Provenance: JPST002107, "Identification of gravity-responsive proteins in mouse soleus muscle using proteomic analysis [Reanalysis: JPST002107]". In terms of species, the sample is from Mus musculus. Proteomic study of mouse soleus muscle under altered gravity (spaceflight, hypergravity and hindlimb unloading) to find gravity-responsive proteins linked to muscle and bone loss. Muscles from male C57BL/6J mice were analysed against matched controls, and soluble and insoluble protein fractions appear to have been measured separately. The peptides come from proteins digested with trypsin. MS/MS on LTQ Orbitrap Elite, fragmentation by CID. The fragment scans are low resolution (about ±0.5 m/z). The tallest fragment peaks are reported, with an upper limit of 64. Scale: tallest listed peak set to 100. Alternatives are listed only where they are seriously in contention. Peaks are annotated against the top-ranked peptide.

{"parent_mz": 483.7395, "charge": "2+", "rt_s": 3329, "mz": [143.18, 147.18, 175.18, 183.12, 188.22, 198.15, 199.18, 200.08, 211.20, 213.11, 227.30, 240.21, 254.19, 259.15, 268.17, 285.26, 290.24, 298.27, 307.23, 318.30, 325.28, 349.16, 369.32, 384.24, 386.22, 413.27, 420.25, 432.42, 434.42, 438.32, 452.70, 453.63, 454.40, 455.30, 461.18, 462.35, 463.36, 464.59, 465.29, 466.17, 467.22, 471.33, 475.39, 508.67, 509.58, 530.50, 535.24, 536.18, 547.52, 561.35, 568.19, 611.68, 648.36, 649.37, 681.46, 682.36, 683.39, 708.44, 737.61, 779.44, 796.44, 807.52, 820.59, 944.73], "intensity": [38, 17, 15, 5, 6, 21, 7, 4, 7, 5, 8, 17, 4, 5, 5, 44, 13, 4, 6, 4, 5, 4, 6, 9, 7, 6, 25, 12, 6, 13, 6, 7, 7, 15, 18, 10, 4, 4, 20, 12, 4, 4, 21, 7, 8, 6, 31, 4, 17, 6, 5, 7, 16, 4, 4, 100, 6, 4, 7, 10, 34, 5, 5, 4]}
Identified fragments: 143.18 = a(1), 147.18 = y(1), 285.26 = b(2), 290.24 = y(2)-NH3, 307.23 = y(2), 420.25 = y(3), 432.42 = b(3), 535.24 = y(4), 536.18 = y(4) M+1, 682.36 = y(5), 683.39 = y(5) M+1, 779.44 = y(6)-NH3, 796.44 = y(6)
Candidate: [+57.0215]-LNFDLC[+57.0215]K [0.90]
Calculated mass: 965.4641 Da | Error: +0.4 ppm | Matched intensity: 45% | Cleavages seen: 6 of 6 | Taxon: Mus musculus